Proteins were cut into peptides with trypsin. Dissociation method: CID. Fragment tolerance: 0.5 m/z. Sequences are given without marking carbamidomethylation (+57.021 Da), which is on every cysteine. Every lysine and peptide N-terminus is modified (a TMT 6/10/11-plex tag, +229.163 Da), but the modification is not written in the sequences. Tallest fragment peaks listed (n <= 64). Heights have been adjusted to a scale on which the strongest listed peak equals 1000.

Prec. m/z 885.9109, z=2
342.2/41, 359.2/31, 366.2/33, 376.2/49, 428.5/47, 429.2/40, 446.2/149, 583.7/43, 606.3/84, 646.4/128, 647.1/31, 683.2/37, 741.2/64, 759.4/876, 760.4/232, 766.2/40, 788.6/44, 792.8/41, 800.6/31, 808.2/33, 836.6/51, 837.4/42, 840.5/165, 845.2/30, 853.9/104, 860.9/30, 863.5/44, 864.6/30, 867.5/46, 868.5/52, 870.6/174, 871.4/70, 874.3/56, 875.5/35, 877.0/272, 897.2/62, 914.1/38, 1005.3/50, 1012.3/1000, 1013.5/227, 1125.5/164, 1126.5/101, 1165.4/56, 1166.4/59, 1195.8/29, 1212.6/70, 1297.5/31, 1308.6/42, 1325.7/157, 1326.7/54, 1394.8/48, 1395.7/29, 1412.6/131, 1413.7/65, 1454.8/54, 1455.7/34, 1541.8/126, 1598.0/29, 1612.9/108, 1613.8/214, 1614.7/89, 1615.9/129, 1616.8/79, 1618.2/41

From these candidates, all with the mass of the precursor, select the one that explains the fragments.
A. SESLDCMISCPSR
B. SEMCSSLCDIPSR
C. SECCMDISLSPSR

It's C: SECCMDISLSPSR. Per candidate, the matched b and y ions number 9 for A, 6 for B and 17 for C.

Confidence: very high, 99%
Peak labels:
b6 1012.3
y7 759.4
p-H2O^2 877.0
y7 13C 760.4
b6 13C 1013.5
b7 1125.5
y11 or b9 1325.7
y4 or b2 446.2
b10 1412.6
y6 646.4
b7 13C 1126.5
b3 606.3
b8 1212.6
b10 13C 1413.7
b5 897.2
y10 1165.4
y12 1454.8
b10-H2O 1394.8
y3-NH3 342.2
b4 766.2
y12 13C 1455.7
y3 359.2
b10-H2O 13C 1395.7